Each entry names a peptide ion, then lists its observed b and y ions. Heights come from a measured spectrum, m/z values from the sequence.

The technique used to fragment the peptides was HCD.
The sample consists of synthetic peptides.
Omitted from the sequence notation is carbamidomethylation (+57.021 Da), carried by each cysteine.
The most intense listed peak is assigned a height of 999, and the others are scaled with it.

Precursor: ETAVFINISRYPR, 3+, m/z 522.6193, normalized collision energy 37
* {175.119, 60} y1+
* {231.098, 30} b2+
* {272.172, 40} y2+
* {396.230, 20} y6++
* {435.235, 40} y3+
* {453.251, 130} y7++
* {509.793, 290} y8++
* {583.327, 999} y9++
* {632.862, 280} y10++
* {668.380, 270} y11++
* {678.368, 30} y5+
* {718.904, 40} y12++
* {775.398, 30} b7+
* {888.483, 170} b8+
* {905.495, 30} y7+

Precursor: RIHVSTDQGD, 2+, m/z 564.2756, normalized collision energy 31
* {134.045, 170} y1+
* {191.066, 210} y2+
* {270.192, 120} b2+
* {297.180, 120} b5++
* {319.125, 160} y3+
* {347.703, 70} b6++
* {405.217, 999} b7++
* {407.251, 420} b3+
* {434.152, 70} y4+
* {469.246, 759} b8++
* {497.757, 509} b9++
* {506.320, 729} b4+
* {535.199, 50} y5+
* {593.352, 280} b5+
* {622.231, 90} y6+
* {694.399, 200} b6+
* {809.426, 709} b7+
* {858.359, 60} y8+
* {937.485, 170} b8+
* {994.506, 20} b9+

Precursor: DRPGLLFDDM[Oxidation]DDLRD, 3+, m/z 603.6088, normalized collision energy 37
* {134.045, 30} y1+
* {272.135, 220} b2+
* {290.146, 150} y2+
* {326.692, 30} b6++
* {390.663, 10} y6++
* {400.227, 20} b7++
* {403.230, 889} y3+
* {426.210, 180} b4+
* {448.177, 10} y7++
* {518.257, 330} y4+
* {539.294, 999} b5+
* {633.284, 350} y5+
* {652.378, 969} b6+
* {780.319, 110} y6+
* {799.446, 120} b7+
* {895.346, 110} y7+
* {914.473, 120} b8+
* {1010.373, 140} y8+
* {1029.500, 100} b9+
* {1157.442, 40} y9+

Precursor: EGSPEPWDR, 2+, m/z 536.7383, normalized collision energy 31
* {175.119, 110} y1+
* {187.071, 60} b2+
* {274.103, 30} b3+
* {287.143, 120} y4++
* {290.146, 40} y2+
* {400.190, 250} y6++
* {443.706, 40} y7++
* {476.225, 40} y3+
* {573.278, 999} y4+
* {702.321, 100} y5+
* {799.373, 320} y6+
* {886.405, 30} y7+
* {943.427, 20} y8+

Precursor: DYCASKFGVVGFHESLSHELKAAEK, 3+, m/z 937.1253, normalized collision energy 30
* {147.113, 222} y1+
* {276.155, 222} y2+
* {279.098, 333} b2+
* {347.193, 444} y3+
* {418.230, 666} y4+
* {439.128, 777} b3+
* {510.165, 222} b4+
* {546.325, 333} y5+
* {597.197, 222} b5+
* {659.409, 333} y6+
* {734.838, 333} b13++
* {739.884, 555} y13++
* {788.451, 222} y7+
* {799.359, 444} b14++
* {813.418, 222} y14++
* {841.928, 555} y15++
* {842.875, 222} b15++
* {872.361, 333} b7+
* {891.463, 444} y16++
* {925.510, 333} y8+
* {942.933, 111} b17++
* {969.508, 999} y18++
* {1012.542, 444} y9+
* {1043.042, 999} y19++
* {1075.984, 222} b19++
* {1107.089, 444} y20++
* {1125.626, 111} y10+
* {1132.526, 111} b20++
* {1150.605, 555} y21++
* {1186.124, 444} y22++
* {1196.573, 222} b21++
* {1212.658, 444} y11+
* {1266.139, 222} y23++
* {1331.609, 111} b12+
* {1341.701, 222} y12+

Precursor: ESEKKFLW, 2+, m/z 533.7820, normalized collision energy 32
* {205.097, 999} y1+
* {217.082, 170} b2+
* {318.181, 230} y2+
* {346.124, 20} b3+
* {361.223, 50} y5++
* {425.745, 40} y6++
* {431.737, 70} b7++
* {465.250, 20} y3+
* {469.261, 350} y7++
* {474.219, 20} b4+
* {593.345, 140} y4+
* {602.314, 90} b5+
* {721.440, 180} y5+
* {749.383, 150} b6+
* {850.482, 90} y6+
* {862.467, 310} b7+
* {937.514, 40} y7+

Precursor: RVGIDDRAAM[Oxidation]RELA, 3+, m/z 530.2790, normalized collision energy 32
* {406.722, 69} b7++
* {467.250, 138} y8++
* {524.764, 964} y9++
* {541.309, 999} b5+
* {635.318, 34} y5+
* {656.336, 69} b6+
* {706.355, 69} y6+

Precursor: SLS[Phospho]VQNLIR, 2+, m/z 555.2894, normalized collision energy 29
* {175.119, 210} y1+
* {201.123, 260} b2+
* {288.203, 150} y2+
* {322.198, 70} y5++
* {368.122, 50} b3+
* {371.732, 20} y6++
* {401.287, 110} y3+
* {515.330, 450} y4+
* {643.389, 999} y5+
* {742.457, 290} y6+
* {909.455, 450} y7+

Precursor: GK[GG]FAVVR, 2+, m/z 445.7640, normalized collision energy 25
* {175.119, 80} y1+
* {274.187, 100} y2+
* {300.167, 190} b2+
* {373.256, 80} y3+
* {444.293, 240} y4+
* {447.235, 80} b3+
* {518.272, 30} b4+
* {591.361, 999} y5+
* {617.341, 40} b5+
* {716.409, 30} b6+

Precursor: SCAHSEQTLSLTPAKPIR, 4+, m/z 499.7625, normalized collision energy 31
* {175.119, 80} y1+
* {248.070, 100} b2+
* {257.179, 10} y4++
* {272.103, 10} b5++
* {319.107, 20} b3+
* {336.624, 40} b6++
* {341.224, 629} y6++
* {365.901, 10} y10+++
* {385.256, 290} y3+
* {391.748, 300} y7++
* {400.653, 80} b7++
* {448.290, 80} y8++
* {451.177, 70} b8++
* {456.166, 90} b4+
* {491.806, 669} y9++
* {507.719, 20} b9++
* {513.351, 120} y4+
* {543.198, 60} b5+
* {548.348, 300} y10++
* {551.235, 20} b10++
* {559.981, 30} y15+++
* {583.660, 50} y16+++
* {584.388, 120} y5+
* {598.872, 150} y11++
* {637.004, 20} y17+++
* {662.901, 20} y12++
* {672.241, 160} b6+
* {681.441, 999} y6+
* {770.938, 40} y14++
* {782.488, 220} y7+
* {800.299, 140} b7+
* {895.572, 50} y8+
* {901.347, 120} b8+
* {982.604, 100} y9+
* {1014.431, 10} b9+

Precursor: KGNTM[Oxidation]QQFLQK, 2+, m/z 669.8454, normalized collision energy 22
* {147.113, 777} y1+
* {186.124, 74} b2+
* {275.171, 925} y2+
* {300.167, 74} b3+
* {388.255, 444} y3+
* {401.214, 74} b4+
* {402.687, 74} b7++
* {476.221, 296} b8++
* {520.266, 37} y8++
* {532.763, 407} b9++
* {535.324, 259} y4+
* {548.250, 148} b5+
* {577.287, 111} y9++
* {596.793, 518} b10++
* {605.798, 481} y10++
* {663.382, 148} y5+
* {676.308, 148} b6+
* {791.441, 111} y6+
* {804.367, 296} b7+
* {938.476, 74} y7+
* {951.435, 481} b8+
* {1039.524, 111} y8+
* {1064.519, 999} b9+
* {1153.567, 74} y9+
* {1192.578, 703} b10+
* {1210.589, 703} y10+

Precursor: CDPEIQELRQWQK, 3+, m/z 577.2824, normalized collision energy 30
* {147.113, 30} y1+
* {275.171, 20} y2+
* {276.065, 210} b2+
* {429.751, 30} y6++
* {461.251, 10} y3+
* {558.301, 60} y8++
* {571.269, 40} b9++
* {614.844, 110} y9++
* {679.365, 90} y10++
* {727.891, 999} y11++
* {745.410, 20} y5+
* {785.405, 60} y12++
* {858.494, 20} y6+
* {987.537, 30} y7+
* {1115.596, 40} y8+
* {1228.680, 30} y9+

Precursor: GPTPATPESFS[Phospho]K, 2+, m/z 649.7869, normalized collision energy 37
* {147.113, 779} y1+
* {155.081, 999} b2+
* {256.129, 450} b3+
* {353.182, 130} b4+
* {424.219, 160} b5+
* {774.307, 200} y6+
* {875.355, 90} y7+